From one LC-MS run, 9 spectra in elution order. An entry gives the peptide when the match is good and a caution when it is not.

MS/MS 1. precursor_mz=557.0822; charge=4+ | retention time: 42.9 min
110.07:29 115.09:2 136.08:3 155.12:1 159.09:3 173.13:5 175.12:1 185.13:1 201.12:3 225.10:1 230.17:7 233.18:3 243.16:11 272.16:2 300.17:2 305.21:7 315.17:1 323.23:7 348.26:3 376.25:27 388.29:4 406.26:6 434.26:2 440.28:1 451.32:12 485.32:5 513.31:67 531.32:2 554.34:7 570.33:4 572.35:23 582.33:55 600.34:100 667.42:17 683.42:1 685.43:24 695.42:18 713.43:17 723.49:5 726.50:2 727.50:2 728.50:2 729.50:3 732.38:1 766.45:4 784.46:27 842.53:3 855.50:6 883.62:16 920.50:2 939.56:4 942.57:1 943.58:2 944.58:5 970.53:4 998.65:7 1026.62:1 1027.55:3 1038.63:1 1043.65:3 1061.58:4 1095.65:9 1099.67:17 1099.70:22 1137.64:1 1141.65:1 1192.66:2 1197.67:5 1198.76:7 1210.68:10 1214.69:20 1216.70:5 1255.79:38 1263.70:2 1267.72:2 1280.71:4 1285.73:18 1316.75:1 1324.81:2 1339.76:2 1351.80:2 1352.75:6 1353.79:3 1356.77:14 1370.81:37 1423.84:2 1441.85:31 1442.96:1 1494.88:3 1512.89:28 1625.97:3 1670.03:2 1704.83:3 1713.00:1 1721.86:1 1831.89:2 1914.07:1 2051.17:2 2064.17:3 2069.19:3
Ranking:
1. (tmtpro)-AHSIAAN(deam)GVTDK(tmtpro)K(tmtpro) | 99%
Organism: Rattus norvegicus
Assigned peaks:
600.34 b3
513.31 b2
582.33 b3-H2O
1255.79 y6
1370.81 y7
1441.85 y8
110.07 immonium H
1512.89 y9
376.25 b1
784.46 b5
685.43 a4
572.35 a3
1099.70 y4
695.42 b4-H2O
713.43 b4
883.62 y2
451.32 y1
998.65 y3
305.21 tag ion
1198.76 y5
855.50 b6
173.13 internal SI-CO
485.32 a2
766.45 b5-H2O
970.53 b7
348.26 a1
1353.79 y7-NH3
1625.97 y10
1494.88 y9-H2O
1027.55 b8
201.12 internal SI
1423.84 y8-H2O
272.16 internal SIA
1713.00 y11
225.10 internal HS
185.13 internal IA

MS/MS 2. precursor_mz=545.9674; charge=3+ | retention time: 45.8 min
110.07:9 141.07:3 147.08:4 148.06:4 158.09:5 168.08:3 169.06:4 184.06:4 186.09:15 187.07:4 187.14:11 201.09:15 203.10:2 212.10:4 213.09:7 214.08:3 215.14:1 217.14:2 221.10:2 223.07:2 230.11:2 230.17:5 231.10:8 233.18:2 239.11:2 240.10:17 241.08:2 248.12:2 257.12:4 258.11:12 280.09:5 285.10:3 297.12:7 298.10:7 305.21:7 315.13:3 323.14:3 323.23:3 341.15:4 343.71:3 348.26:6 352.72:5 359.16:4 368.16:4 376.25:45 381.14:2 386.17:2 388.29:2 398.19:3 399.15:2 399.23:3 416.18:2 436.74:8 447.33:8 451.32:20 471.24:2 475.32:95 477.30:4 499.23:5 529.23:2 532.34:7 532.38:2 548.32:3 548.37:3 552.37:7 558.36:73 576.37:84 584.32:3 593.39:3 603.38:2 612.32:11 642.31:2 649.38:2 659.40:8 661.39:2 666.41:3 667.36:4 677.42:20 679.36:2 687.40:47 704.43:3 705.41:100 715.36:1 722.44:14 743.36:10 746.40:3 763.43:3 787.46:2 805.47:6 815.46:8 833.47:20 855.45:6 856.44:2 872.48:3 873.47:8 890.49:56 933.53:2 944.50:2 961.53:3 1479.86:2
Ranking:
1. TIM(ox)HLMINNTK(tmtpro) | 85%
Assigned peaks:
451.32 y1
612.32 b5
187.14 a2
743.36 b6
110.07 immonium H
305.21 tag ion
552.37 y2
499.23 b4
666.41 y3
584.32 a5
763.43 y4-NH3
548.32 b5-CH4SO
856.44 b7
679.36 b6-CH4SO
649.38 y3-NH3
471.24 a4
215.14 b2
715.36 a6

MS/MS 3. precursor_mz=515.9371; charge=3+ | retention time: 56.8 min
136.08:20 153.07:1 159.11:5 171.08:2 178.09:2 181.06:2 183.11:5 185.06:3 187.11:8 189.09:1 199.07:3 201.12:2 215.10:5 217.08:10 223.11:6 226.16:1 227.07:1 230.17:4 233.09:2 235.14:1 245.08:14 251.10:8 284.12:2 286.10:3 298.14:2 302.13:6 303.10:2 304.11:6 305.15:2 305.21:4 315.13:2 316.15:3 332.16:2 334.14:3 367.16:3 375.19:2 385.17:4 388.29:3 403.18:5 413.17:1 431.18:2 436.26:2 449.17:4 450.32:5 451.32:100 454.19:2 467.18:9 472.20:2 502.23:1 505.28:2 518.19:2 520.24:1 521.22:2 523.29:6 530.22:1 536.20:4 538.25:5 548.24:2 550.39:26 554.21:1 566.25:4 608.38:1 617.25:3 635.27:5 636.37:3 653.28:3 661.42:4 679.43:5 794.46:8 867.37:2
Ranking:
1. YSTDVSVDEVK(tmtpro) | 99%
Organism: Rattus norvegicus
Assigned peaks:
451.32 y1
550.39 y2
136.08 immonium Y
245.08 internal DE
217.08 internal TD
467.18 b4
251.10 b2
794.46 y4
187.11 internal VS
223.11 a2
304.11 internal STD
302.13 internal DVS
159.11 internal VS-CO
215.10 internal DV
679.43 y3
538.25 a5
635.27 b6-H2O
403.18 internal STDV
305.21 tag ion
449.17 b4-H2O
661.42 y3-H2O
566.25 b5
286.10 internal STD-H2O
316.15 internal TDV
334.14 b3-H2O
653.28 b6
199.07 internal TD-H2O
298.14 internal TDV-H2O
548.24 b5-H2O
284.12 internal DVS-H2O
233.09 b2-H2O
171.08 internal ST-H2O
867.37 b8
431.18 internal SVDE
227.07 internal DE-H2O
226.16 y1 2+
189.09 internal ST

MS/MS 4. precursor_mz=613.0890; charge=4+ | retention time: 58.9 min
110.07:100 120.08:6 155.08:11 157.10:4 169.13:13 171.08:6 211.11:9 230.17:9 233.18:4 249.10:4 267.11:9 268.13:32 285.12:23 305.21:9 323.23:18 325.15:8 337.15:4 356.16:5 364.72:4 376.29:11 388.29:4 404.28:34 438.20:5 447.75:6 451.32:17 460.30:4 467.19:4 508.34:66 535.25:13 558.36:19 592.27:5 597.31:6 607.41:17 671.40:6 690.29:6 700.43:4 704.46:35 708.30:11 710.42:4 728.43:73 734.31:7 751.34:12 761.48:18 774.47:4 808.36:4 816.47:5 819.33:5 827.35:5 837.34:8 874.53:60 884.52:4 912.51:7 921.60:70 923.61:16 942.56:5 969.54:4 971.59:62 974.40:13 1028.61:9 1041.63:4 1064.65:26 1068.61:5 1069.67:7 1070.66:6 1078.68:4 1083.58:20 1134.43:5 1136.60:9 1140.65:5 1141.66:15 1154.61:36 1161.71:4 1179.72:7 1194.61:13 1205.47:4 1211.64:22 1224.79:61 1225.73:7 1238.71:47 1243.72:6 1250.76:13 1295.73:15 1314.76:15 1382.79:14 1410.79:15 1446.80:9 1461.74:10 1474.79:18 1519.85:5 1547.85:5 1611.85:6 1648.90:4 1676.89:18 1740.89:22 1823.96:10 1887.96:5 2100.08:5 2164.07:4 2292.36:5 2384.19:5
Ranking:
1. (tmtpro)-VGPP(ox)GPSGNAGPP(ox)GPP(ox)GPVGK(tmtpro) | 75%
Assigned peaks:
728.43 b5
508.34 y2
971.59 y7
874.53 y6
1238.71 y10
1154.61 b10
704.46 y4
404.28 b1
268.13 internal GPP(ox)
1211.64 b11
1083.58 b9
558.36 b3
761.48 y5
607.41 y3
451.32 y1
1141.66 y9
1295.73 y11
1194.61 b11-NH3
535.25 internal PP(ox)GPP(ox)G
155.08 internal GP
376.29 a1
1461.74 b14-NH3
1028.61 y8
305.21 tag ion
1136.60 b10-H2O
211.11 internal PP(ox)
325.15 internal GPP(ox)G
912.51 b7
171.08 internal P(ox)G
671.40 b4
438.20 internal P(ox)GPP(ox)G
356.16 internal PSGN
969.54 b8
157.10 internal VG
710.42 b5-H2O
884.52 a7
700.43 a5

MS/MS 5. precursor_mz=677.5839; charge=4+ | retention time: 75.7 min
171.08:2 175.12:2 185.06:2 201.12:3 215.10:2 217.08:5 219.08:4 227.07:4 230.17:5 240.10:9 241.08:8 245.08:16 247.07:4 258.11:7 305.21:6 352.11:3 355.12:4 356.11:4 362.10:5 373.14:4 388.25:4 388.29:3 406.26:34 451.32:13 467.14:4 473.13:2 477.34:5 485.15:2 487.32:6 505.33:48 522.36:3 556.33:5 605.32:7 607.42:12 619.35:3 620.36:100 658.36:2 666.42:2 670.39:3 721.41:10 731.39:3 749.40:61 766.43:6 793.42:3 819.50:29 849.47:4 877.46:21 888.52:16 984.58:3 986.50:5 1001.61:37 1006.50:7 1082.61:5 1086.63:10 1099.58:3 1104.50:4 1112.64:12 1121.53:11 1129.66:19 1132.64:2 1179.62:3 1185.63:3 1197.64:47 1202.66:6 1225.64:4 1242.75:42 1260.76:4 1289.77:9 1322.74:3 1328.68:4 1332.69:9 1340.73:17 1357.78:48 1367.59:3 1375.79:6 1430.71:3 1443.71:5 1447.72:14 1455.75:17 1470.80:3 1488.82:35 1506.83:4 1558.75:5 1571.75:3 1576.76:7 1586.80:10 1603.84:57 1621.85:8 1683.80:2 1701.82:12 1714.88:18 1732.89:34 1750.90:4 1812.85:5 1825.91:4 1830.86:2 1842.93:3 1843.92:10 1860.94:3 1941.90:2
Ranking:
1. (tmtpro)-TVDEQEDMDLQIS(ph)PDRK(tmtpro) | 99%
Assigned peaks:
620.36 b3
749.40 b4
1603.84 y11-H3PO4
505.33 b2
1357.78 y9-H3PO4
1242.75 y8-H3PO4
1001.61 y6-H3PO4
1488.82 y10-H3PO4
1732.89 y12-H3PO4
406.26 b1
819.50 y4
877.46 b5
1129.66 y7-H3PO4
1340.73 y8
1455.75 y9
888.52 y5-H3PO4
245.08 internal DE
451.32 y1
1701.82 y11
607.42 y2
1121.53 b7
1586.80 y10
721.41 a4
240.10 internal EQ-H2O
1006.50 b6
605.32 y7-H2O 2+
258.11 internal EQ
487.32 b2-H2O
305.21 tag ion
986.50 y5
477.34 a2
362.10 internal DMD
217.08 internal DE-CO
1812.85 y12-H2O
247.07 internal DM
1104.50 b7-NH3
373.14 internal DEQ
355.12 internal DEQ-H2O
219.08 internal DM-CO
849.47 a5
227.07 internal DE-H2O
1367.59 b9
731.39 b4-H2O
1099.58 y6
1860.94 y13-H3PO4
1683.80 y11-H2O
1830.86 y12
1941.90 y13-NH3
215.10 internal VD

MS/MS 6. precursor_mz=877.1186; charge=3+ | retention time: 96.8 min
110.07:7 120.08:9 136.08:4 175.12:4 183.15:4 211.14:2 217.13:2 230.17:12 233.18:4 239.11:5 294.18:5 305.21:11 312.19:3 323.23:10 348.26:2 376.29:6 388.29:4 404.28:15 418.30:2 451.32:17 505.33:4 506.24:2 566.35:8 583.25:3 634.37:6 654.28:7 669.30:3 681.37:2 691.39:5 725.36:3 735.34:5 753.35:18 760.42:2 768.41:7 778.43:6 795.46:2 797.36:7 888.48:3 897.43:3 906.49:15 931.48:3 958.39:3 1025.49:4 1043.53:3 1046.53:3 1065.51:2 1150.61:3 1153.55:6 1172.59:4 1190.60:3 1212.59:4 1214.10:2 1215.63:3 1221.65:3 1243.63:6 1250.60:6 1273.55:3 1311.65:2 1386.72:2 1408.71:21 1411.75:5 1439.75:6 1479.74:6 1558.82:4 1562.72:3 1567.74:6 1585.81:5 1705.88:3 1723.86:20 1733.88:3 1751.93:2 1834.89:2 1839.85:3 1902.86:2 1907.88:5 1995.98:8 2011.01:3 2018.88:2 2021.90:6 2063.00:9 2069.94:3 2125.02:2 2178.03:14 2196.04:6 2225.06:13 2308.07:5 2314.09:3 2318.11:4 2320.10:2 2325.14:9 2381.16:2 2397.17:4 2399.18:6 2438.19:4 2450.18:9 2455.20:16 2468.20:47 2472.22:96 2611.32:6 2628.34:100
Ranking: no confident match

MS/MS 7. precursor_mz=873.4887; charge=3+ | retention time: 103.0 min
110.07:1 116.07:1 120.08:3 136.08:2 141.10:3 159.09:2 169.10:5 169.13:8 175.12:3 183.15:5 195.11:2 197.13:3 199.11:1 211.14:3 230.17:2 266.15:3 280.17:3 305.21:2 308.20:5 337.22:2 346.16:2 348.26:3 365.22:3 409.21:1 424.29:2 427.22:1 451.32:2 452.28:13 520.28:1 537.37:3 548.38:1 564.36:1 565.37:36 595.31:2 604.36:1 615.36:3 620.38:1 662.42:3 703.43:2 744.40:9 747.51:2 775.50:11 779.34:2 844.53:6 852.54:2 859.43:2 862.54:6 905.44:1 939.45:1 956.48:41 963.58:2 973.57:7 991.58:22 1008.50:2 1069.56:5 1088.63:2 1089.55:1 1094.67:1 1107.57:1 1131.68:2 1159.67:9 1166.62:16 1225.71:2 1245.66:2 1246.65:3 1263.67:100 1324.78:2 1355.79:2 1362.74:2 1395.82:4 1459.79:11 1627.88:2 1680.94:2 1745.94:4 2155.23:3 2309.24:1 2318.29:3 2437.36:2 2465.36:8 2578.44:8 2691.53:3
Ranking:
1. (tmtpro)-FIPLSEPAPVPPIPN(deam)EQQLAR | 99%
Assigned peaks:
1263.67 y11
956.48 y8
565.37 b2
991.58 b6
1166.62 y10
452.28 b1
775.50 b4
1459.79 y13
744.40 y6
1159.67 b8
169.13 internal PV-CO
973.57 b6-H2O
862.54 b5
844.53 b5-H2O
308.20 internal PPI
1069.56 y9
169.10 internal PA
183.15 internal IP-CO
662.42 b3
1246.65 y11-NH3
266.15 internal PAP
537.37 a2
141.10 internal PA-CO
197.13 internal PV
175.12 y1
615.36 y5
365.22 internal PAPV
120.08 immonium F
211.14 internal IP
859.43 y7
1355.79 b10
963.58 a6
195.11 internal PP
747.51 a4
305.21 tag ion
1362.74 y12
424.29 a1
1245.66 y11-H2O
1131.68 a8
1088.63 b7
1627.88 y15
595.31 internal PLSEPA
520.28 internal PPIPN(deam)
939.45 y8-NH3
427.22 internal PLSE

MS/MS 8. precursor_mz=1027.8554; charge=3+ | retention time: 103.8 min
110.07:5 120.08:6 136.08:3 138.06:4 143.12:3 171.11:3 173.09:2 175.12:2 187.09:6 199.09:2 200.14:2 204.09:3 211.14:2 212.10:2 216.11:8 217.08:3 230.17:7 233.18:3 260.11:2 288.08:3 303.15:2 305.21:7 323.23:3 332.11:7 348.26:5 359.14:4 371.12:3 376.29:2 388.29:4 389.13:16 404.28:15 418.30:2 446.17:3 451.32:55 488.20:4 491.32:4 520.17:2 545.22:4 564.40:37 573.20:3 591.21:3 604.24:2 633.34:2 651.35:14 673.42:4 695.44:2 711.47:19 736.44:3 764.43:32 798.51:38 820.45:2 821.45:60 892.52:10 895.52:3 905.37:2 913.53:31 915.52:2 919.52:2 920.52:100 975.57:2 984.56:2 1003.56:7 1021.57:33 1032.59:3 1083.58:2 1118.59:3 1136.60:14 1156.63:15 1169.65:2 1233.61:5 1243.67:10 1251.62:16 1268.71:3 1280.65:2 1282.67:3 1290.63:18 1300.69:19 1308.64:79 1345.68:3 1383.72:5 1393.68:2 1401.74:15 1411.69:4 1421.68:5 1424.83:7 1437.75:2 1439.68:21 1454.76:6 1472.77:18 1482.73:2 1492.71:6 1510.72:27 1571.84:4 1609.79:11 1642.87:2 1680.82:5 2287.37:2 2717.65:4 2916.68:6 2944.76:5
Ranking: no peptide assigned

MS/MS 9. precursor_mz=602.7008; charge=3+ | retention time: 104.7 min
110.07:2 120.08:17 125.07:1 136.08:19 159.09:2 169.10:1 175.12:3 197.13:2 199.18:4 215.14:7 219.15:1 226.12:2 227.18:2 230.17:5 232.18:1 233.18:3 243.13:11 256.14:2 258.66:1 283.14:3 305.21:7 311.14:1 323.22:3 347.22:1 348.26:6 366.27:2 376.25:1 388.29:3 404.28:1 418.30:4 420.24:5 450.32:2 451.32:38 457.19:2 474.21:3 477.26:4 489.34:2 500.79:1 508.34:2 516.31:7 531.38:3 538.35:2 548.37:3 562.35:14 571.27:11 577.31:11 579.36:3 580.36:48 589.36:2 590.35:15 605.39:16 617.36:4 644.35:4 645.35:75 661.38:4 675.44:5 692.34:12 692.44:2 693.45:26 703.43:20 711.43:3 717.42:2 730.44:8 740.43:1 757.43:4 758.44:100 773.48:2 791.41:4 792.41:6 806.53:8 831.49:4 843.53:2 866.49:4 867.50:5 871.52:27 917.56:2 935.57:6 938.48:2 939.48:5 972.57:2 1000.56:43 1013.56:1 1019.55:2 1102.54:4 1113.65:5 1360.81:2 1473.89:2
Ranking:
1. (tmtpro)-PNELIELLEK(tmtpro) | 99%
Organism: Rattus norvegicus
Assigned peaks:
758.44 b4
645.35 b3
580.36 y2
1000.56 b6
451.32 y1
871.52 b5
693.45 y3
562.35 y2-H2O
243.13 internal EL
806.53 y4
730.44 a4
516.31 b2
215.14 internal EL-CO
305.21 tag ion
935.57 y5
1113.65 b7
675.44 y3-H2O
199.18 internal LI-CO
617.36 a3
972.57 a6
227.18 internal LI
917.56 y5-H2O
843.53 a5
740.43 b4-H2O

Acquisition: The biological source of the sample is Rattus norvegicus. Conditions of this sample: material: hippocampus; time: young adult (8 weeks old at start); tmt mix: ethanol gavage and water gavage rats; fraction: 5. Proteolysis: trypsin. The mass spectrometer was Q Exactive HF.